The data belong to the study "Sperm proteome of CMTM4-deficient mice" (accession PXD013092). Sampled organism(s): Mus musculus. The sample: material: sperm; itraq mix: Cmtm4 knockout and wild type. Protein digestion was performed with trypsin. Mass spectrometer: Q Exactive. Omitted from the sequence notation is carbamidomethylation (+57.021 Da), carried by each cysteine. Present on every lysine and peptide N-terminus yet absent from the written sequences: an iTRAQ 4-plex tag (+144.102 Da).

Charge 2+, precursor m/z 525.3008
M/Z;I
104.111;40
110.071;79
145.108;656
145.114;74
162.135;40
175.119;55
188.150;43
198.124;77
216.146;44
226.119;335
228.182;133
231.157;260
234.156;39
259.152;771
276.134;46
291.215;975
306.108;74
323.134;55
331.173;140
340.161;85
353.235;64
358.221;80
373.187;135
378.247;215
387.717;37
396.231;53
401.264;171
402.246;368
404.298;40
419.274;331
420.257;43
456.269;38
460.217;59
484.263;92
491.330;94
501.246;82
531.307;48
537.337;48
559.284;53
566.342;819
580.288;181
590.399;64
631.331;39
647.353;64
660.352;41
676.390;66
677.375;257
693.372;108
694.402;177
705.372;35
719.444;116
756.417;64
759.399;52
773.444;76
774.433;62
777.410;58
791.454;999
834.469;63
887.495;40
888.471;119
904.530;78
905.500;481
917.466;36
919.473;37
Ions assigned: y1 +K = 291.215; y2 +S = 378.247; y3 +I = 491.330; y4 +V = 590.399; y5 +E = 719.444; b2 +EG = 331.173; b3 +E = 460.217; b4 +V = 559.284; b6 +IS = 759.399; tag ion = 145.108
Suggested sequence: EGEVISK
Confidence: 0.75
Competing matches: something else [0.25]
Neutral mass: 1048.587 Da